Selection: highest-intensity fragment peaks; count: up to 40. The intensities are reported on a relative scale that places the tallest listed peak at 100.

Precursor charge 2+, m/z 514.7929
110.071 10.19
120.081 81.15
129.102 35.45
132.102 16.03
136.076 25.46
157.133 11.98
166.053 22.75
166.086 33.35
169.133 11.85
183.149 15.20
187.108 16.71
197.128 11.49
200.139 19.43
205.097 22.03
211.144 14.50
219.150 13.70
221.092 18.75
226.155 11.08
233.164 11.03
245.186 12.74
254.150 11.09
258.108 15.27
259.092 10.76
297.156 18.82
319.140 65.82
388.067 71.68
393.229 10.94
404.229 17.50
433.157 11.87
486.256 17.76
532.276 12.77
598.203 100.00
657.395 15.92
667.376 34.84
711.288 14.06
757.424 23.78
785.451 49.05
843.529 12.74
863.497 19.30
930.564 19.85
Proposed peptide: KVLPNDPVF
Certainty: highly likely
Other possibilities: none found
Calculated mass: 1027.5702 Da
Mass error: +1.0 ppm
Bonds covered: 2 of 8
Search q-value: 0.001
Measured neutral mass: 1027.571 Da
Residues whose order the peaks leave open: K1-D6, P7-V8
Interpreted peaks: 120.081 = Imm-F | 667.376 = b6 | 166.086 = y1 | 863.497 = b8 | 211.144 = b2-NH3

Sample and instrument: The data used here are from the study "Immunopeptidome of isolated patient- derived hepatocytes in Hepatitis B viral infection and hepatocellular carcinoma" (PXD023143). In terms of species, the sample is from Homo sapiens. The samples were not digested with a protease. Recorded with HCD fragmentation (instrument: Orbitrap Fusion Lumos).